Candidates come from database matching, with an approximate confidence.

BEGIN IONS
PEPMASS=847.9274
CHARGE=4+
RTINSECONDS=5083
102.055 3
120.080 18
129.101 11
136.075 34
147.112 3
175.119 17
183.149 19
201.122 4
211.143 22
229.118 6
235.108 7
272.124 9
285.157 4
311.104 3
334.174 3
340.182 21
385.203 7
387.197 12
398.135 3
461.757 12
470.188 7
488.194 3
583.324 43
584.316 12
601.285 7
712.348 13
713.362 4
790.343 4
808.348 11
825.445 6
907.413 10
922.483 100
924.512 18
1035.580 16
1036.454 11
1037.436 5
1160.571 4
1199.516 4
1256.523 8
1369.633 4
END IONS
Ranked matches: {"YM(+15.99)SPIEAVEYGLIDGVIDGDSIIPLEPVPDR": 0.90}
Precursor mass error: +0.3 ppm; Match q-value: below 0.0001; Residues the ladder does not order: Y1-M2, P4-A7, I13-I22, P27-V28, P29-D30
Explained peaks:
imm. E: 102.055
imm. Y: 136.075
y1+: 175.119
PI-CO internal: 183.149
SI internal: 201.122
PI internal: 211.143
VE internal: 229.118
DGV internal: 272.124
b2+: 311.104
YGL internal: 334.174
PIE internal: 340.182
IDGV internal: 385.203
y3+: 387.197
b3+: 398.135
y8++: 461.757
y5+: 583.324
y6+: 712.348
b7-H2O+: 790.343
b7+: 808.348
y7+: 825.445
b8+: 907.413
y8+: 922.483
y9+: 1035.580
b9+: 1036.454
b10+: 1199.516
b11+: 1256.523
b12+: 1369.633

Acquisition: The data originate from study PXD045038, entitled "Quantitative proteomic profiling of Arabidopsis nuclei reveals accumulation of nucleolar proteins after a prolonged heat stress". Sample source (organism): Arabidopsis thaliana. Sample details: strain: Col-0; material: seedling nuclei; time: 15-day-old seedlings; medium: MS medium with 1% sucrose; extract: nuclear protein extract. Digestion protease: trypsin. Source instrument: Q Exactive Plus.